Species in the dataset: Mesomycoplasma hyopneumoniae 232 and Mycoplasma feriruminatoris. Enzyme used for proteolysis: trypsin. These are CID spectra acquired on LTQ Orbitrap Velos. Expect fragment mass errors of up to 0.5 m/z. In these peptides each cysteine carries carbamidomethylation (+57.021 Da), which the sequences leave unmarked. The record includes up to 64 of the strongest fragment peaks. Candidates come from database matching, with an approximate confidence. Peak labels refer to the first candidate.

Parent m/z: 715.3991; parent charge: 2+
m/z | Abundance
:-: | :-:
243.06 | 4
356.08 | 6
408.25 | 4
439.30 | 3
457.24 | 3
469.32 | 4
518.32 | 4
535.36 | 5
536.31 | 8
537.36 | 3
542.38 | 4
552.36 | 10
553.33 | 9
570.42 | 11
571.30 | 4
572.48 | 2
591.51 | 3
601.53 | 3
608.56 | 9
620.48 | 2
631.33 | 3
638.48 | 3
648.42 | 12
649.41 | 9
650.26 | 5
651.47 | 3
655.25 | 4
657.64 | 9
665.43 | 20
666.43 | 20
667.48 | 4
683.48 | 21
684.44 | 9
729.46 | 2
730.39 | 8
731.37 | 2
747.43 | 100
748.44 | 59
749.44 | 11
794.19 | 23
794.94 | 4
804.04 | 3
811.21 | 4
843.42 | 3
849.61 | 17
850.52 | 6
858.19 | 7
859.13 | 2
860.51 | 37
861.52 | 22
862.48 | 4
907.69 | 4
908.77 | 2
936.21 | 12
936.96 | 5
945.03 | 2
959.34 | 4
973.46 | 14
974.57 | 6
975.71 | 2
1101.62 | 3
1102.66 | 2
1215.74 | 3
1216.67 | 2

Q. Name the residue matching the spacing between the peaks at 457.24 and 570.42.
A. The separation is 113.18, consistent with leucine or isoleucine (L/I) at residue mass 113.08.

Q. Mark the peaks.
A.
m/z 408.25: y3
m/z 536.31: y4
m/z 747.43: y6
m/z 860.51: y7
m/z 973.46: y8
m/z 1101.62: y9
m/z 1215.74: y10
m/z 608.56: y10 2+
m/z 457.24: b4
m/z 570.42: b5
m/z 683.48: b6
m/z 518.32: y4-H2O
m/z 729.46: y6-H2O
m/z 730.39: y6-NH3
m/z 843.42: y7-NH3
m/z 439.30: b4-H2O
m/z 552.36: b5-H2O
m/z 665.43: b6-H2O
m/z 542.38: a5
m/z 537.36: y4 isotope
m/z 571.30: b5 isotope
m/z 684.44: b6 isotope
m/z 731.37: y6-NH3 isotope
m/z 748.44: y6 isotope
m/z 861.52: y7 isotope
m/z 974.57: y8 isotope
m/z 1102.66: y9 isotope
m/z 1216.67: y10 isotope

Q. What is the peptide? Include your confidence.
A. TLNQLLPNQFNK [0.90]

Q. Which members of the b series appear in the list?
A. b4, b5 and b6.

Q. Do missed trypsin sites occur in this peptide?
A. Missed cleavages: none.

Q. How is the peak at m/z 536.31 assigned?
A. That's y4 at m/z 536.31, in other words the last 4 residues (QFNK), charge 1+.